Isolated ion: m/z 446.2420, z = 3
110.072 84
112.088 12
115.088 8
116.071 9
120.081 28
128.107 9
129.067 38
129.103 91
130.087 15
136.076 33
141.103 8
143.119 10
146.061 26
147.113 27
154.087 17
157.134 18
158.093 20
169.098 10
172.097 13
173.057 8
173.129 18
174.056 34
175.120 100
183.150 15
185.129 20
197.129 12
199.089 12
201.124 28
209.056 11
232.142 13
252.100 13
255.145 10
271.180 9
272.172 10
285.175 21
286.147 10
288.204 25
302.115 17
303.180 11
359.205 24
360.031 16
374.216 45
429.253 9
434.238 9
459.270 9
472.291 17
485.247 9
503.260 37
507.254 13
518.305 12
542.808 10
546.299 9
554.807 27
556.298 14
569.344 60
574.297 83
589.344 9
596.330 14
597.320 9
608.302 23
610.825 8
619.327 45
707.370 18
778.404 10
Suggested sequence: VEQIRDHINGR
Probability correct: 99%
Also possible: none close
Modified residues: none
Elemental formula: C55H93N21O18
Explained intensity: 26%
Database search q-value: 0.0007
Protein: Laminin subunit beta-3 (LAMB3, Q13751)
Protein positions: 1154-1164
Stretches of unproven order: Q3-I4, R5-D6, I8-N9
Marked peaks: 175.120 -> y1 | 232.142 -> y2 | 459.270 -> y4 | 596.330 -> y5 | 434.238 -> y7++ | 554.807 -> y9++ | 619.327 -> y10++ | 158.093 -> y1-NH3 | 201.124 -> a2 | 110.072 -> imm. H | 112.088 -> imm. R-NH3

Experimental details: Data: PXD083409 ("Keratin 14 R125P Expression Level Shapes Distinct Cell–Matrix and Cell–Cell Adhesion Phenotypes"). Taxon: Homo sapiens. Sample conditions: material: integrin adhesion complexes from keratinocytes; time: 72 h culture; extract: DTBP-crosslinked integrin adhesion complex isolation, in-gel trypsin digestion. For digestion, trypsin was used. The spectra were recorded on Q Exactive HF.